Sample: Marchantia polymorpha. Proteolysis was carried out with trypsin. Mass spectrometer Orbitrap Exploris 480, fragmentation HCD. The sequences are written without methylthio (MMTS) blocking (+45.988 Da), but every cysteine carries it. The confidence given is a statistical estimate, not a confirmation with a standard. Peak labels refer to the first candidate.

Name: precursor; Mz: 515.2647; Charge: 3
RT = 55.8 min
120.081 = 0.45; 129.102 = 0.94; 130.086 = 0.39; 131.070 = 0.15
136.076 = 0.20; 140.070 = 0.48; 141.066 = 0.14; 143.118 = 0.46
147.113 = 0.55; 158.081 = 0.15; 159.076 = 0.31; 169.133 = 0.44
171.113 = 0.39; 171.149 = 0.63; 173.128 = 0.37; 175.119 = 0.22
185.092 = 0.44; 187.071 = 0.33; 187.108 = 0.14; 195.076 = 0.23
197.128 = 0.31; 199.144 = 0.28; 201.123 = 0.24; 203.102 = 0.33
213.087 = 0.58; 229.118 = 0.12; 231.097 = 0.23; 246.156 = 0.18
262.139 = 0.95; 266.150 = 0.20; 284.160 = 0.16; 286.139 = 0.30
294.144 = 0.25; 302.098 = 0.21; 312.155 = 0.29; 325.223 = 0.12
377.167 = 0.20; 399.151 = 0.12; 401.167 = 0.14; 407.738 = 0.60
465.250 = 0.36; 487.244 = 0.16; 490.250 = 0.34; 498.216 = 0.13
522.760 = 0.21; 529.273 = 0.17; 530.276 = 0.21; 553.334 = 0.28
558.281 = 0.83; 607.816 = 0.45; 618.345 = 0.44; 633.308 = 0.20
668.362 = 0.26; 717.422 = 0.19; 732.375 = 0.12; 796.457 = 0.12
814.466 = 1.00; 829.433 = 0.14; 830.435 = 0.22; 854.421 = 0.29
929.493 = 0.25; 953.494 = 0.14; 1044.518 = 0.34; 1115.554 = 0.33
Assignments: 147.113 is y1 +K | 262.139 is y2 +D | 377.167 is y3 +D | 490.250 is y4 +L | 618.345 is y5 +K | 814.466 is y7 +PV | 407.738 is y7²⁺ | 929.493 is y8 +D | 465.250 is y8²⁺ | 1044.518 is y9 +D | 522.760 is y9²⁺ | 1115.554 is y10 +A | 558.281 is y10²⁺ | 607.816 is y11²⁺ +V | 231.097 is b2 +ET | 129.102 is y1-H2O | 130.086 is y1-NH3 | 796.457 is y7-H2O | 213.087 is b2-H2O | 312.155 is b3-H2O | 203.102 is a2 | 143.118 is internal-VA-CO | 159.076 is internal-AD-CO | 169.133 is internal-PV-CO | 171.113 is internal-VA | 171.149 is internal-VV-CO | 173.128 is internal-TV-CO | 187.071 is internal-AD | 197.128 is internal-PV | 199.144 is internal-VV | 201.123 is internal-TV | 229.118 is internal-LD | 286.139 is internal-VAD | 302.098 is internal-ADD | 325.223 is internal-PVK | 399.151 is internal-ADDP | 401.167 is internal-VADD | 553.334 is internal-PVKLD | 668.362 is internal-PVKLDD
Best match: ETVVADDPVKLDDK (almost certain)
Modifications: none
Formula: C66H110N16O26
Calculated mass: 1542.7777 Da
Error: -3.5 ppm
Protein match: Uncharacterized protein (AXG93_3556s1030, A0A176WJB8)
Observed mass: 1542.772 Da
Residues the ladder does not order: E1-T2, P8-V9